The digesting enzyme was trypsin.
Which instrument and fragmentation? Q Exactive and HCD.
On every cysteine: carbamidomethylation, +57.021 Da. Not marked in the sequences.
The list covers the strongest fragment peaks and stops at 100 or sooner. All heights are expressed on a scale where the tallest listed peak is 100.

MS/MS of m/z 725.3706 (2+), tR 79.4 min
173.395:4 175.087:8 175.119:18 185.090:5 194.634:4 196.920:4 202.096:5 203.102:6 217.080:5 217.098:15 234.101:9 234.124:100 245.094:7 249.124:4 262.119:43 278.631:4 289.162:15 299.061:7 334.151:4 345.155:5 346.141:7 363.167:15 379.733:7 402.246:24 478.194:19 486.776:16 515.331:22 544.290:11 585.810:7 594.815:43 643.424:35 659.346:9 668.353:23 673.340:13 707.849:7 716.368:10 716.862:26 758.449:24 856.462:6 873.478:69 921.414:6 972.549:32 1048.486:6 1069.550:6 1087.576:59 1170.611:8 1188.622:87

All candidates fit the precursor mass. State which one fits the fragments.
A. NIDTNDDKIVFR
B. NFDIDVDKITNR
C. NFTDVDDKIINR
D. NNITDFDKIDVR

C, sequence NFTDVDDKIINR.

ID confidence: 99%
Assignments:
ion	m/z
y(1)	175.119
y(2)	289.162
y(3)	402.246
y(4)	515.331
y(5)	643.424
y(6)	758.449
y(6)(2+)	379.733
y(7)	873.478
y(8)	972.549
y(8)(2+)	486.776
y(9)	1087.576
y(9)(2+)	544.290
y(10)	1188.622
y(10)(2+)	594.815
y(11)(2+)	668.353
b(2)	262.119
b(3)	363.167
b(4)	478.194
b(9)	1048.486
y(10)-H2O	1170.611
y(10)-H2O(2+)	585.810
y(11)-H2O(2+)	659.346
b(2)-NH3	245.094
b(3)-H2O	345.155
b(3)-NH3	346.141
a(2)	234.124
p-H2O(2+)	716.368
p-NH3(2+)	716.862
TD internal	217.080
FT internal	249.124